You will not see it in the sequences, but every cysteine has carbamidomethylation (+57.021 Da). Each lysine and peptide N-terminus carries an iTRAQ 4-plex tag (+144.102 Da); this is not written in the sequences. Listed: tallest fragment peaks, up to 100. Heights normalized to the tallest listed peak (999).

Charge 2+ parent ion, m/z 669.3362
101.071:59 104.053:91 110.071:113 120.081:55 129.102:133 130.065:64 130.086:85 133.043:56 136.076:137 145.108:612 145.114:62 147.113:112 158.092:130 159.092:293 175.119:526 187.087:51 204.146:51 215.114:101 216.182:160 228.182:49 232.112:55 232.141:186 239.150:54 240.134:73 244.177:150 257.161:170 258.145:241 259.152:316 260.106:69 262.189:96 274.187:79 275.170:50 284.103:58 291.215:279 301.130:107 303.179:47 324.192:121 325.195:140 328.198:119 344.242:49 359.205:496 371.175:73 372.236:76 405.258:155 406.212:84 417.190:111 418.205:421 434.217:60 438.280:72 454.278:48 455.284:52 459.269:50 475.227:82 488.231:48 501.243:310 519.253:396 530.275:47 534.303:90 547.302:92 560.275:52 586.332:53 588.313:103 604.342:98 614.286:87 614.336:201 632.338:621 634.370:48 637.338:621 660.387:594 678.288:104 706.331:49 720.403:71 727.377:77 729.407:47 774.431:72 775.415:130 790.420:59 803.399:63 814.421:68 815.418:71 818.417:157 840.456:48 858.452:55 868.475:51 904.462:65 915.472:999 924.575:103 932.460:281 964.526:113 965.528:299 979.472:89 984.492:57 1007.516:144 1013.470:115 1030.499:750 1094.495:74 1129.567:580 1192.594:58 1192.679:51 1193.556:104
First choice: VDGM[Oxidation]DILCVR
Match confidence: 0.99
Modifications: oxidation on M4
Chemical formula: C52[13C]3H96N15[15N]O18S2
Monoisotopic mass: 1336.6601 Da
Mass error: -1.7 ppm
Matched intensity: 41%
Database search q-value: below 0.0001
Organism: Mus musculus
Order taken from the database: G3-M4
Annotation:
* 175.119 = y1
* 274.187 = y2
* 434.217 = y3
* 547.302 = y4
* 660.387 = y5
* 775.415 = y6
* 979.472 = y8
* 1094.495 = y9
* 244.177 = b1
* 359.205 = b2
* 678.288 = b5
* 904.462 = b7
* 158.092 = y1-NH3
* 257.161 = y2-NH3
* 417.190 = y3-NH3
* 530.275 = y4-NH3
* 858.452 = y7-CH4SO
* 915.472 = y8-CH4SO
* 1030.499 = y9-CH4SO
* 614.286 = b5-CH4SO
* 727.377 = b6-CH4SO
* 840.456 = b7-CH4SO
* 216.182 = a1
* 637.338 = precursor-CH4SO++
* 104.053 = immonium M
* 133.043 = immonium C(cam)
* 145.108 = whole tag

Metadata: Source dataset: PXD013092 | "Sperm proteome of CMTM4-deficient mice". The sample comes from Mus musculus. Sample conditions: material: sperm; itraq mix: Cmtm4 knockout and wild type. Digestion protease: trypsin. These spectra were measured on Q Exactive.